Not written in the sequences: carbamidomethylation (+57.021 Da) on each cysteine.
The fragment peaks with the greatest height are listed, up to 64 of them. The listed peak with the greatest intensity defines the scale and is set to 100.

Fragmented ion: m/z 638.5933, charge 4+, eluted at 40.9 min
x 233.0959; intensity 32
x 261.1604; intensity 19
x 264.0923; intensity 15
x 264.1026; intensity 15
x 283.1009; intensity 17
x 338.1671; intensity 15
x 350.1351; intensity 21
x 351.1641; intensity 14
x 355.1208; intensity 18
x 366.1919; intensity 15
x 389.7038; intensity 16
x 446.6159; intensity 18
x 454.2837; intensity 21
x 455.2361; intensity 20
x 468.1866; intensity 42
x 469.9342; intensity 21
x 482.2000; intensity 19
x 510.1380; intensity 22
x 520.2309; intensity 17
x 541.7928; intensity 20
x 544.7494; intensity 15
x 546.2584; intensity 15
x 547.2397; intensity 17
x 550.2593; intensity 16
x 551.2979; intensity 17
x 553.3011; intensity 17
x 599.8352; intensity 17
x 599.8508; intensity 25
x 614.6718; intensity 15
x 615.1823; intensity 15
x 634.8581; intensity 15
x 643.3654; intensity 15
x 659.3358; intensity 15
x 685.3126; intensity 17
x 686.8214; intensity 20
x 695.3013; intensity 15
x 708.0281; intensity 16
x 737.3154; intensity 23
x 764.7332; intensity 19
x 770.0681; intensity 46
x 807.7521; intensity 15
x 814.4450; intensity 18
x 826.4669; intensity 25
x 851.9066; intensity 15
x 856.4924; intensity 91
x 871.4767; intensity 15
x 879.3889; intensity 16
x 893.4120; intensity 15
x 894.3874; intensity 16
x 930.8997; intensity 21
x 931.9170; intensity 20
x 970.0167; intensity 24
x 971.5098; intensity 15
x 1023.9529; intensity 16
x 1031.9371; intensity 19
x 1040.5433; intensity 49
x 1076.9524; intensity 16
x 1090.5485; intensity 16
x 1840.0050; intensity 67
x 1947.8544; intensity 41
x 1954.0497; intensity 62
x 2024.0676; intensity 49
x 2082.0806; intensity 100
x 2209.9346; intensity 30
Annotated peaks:
  856.49 y7
  971.51 y8
  634.86 y11++
  826.47 y14++
  1840.01 y16
  1954.05 y17
  2082.08 y19
  1040.54 b19++
Best match: LLENGANTSFVHALLDERVPVEK
Reliability: good
Also possible: none found
PTMs: none | Calculated monoisotopic mass: 2550.3442 Da | Error: -0.0 ppm | Share of listed intensity explained: 27% | Bond coverage: 8 of 22 | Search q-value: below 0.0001 | Organism: Caulobacter vibrioides | Precursor neutral mass: 2550.344 Da | Order not shown by the fragments: L1-N4, G5-A6, T8-S9, F10-H12, A13-L15, E17-V19, P20-K23

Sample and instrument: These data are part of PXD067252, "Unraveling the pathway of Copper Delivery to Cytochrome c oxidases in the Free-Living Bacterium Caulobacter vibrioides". The sample material stems from Caulobacter vibrioides NA1000. Experimental condition: strain: NA1000; material: whole cells. Cleavage enzyme: trypsin. MS/MS acquired on timsTOF Pro.